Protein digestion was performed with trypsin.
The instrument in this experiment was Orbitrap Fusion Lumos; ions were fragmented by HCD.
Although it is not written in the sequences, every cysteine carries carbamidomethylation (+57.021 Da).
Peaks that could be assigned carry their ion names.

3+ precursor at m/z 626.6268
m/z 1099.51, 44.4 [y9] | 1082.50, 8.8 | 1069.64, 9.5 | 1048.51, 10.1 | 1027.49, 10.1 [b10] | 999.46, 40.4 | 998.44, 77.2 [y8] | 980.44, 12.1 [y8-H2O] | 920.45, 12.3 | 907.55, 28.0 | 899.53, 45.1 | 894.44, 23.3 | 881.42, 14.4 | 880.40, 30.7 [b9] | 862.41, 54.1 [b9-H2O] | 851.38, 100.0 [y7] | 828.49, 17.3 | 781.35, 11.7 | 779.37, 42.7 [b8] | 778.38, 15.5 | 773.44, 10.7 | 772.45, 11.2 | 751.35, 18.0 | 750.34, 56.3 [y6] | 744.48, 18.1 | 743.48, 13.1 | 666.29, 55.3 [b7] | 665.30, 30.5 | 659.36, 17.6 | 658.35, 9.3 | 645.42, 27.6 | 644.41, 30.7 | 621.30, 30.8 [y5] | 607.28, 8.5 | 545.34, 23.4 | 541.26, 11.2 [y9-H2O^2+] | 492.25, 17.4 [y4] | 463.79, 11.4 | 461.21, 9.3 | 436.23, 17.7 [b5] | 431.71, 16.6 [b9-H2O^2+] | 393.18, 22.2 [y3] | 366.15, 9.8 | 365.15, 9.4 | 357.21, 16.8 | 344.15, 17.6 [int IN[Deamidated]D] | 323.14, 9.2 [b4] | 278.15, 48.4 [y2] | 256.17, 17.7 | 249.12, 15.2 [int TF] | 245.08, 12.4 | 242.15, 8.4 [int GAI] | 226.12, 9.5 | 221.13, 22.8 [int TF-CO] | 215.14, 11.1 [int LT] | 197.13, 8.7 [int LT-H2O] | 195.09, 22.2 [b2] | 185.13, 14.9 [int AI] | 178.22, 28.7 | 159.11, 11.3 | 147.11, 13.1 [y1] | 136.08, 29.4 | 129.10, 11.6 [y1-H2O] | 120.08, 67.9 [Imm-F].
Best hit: GHGAIN[Deamidated]DLTFTEEVDMK
Confidence: 95%
Calculated monoisotopic mass: 1876.8513 Da | Share of listed intensity explained: 58% | Bonds covered: 13 of 16 | Observed mass: 1876.859 Da